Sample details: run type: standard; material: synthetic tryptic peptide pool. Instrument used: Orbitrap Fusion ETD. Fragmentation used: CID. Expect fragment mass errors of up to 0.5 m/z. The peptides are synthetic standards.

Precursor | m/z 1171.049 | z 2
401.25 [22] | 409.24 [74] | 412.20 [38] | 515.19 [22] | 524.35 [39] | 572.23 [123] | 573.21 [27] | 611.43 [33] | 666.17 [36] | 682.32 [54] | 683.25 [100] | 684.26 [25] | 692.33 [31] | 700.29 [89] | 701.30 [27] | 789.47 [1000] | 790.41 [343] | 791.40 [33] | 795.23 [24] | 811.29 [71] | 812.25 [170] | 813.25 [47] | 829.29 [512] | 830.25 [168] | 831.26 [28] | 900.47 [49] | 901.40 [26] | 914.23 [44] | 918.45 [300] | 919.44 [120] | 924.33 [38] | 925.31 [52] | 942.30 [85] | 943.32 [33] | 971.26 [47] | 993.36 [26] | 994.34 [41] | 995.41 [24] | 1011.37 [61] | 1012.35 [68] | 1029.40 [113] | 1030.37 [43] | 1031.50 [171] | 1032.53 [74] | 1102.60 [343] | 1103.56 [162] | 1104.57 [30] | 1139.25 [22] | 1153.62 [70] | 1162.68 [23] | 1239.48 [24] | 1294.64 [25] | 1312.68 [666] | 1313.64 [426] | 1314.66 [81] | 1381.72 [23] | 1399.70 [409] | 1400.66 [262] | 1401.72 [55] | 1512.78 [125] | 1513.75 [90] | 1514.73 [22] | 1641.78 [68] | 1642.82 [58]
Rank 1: C(cam)Q(-nh3)ENGQELSPIALEPGPEPHR
Confidence in the match: moderate, 70%
Alternative assignments: n/a
Neutral mass: 2340.083 Da
Assigned peaks: 789.47 y(7), 1312.68 y(12), 829.29 b(7), 1313.64 y(12) iso1, 1399.70 y(13), 790.41 y(7) iso1, 1102.60 y(10), 918.45 y(8), 1400.66 y(13) iso1, 1031.50 y(9), 812.25 b(7)-NH3, 830.25 b(7) iso1, 1103.56 y(10) iso1, 1512.78 y(14), 572.23 b(5), 919.44 y(8) iso1, 1029.40 b(9), 683.25 b(6)-NH3, 1513.75 y(14) iso1, 700.29 b(6), 942.30 b(8), 409.24 y(3), 1032.53 y(9) iso1, 811.29 b(7)-H2O, 1012.35 b(9)-NH3, 1641.78 y(15), 1011.37 b(9)-H2O, 1642.82 y(15) iso1, 682.32 b(6)-H2O, 925.31 b(8)-NH3, 900.47 y(8)-H2O, 813.25 b(7)-NH3 iso1, 1030.37 b(9) iso1, 924.33 b(8)-H2O, 943.32 b(8) iso1, 692.33 y(6), 573.21 b(5) iso1, 701.30 b(6) iso1, 684.26 b(6)-NH3 iso1, 1294.64 y(12)-H2O, 1239.48 b(11), 1381.72 y(13)-H2O, 401.25 b(3), 515.19 b(4)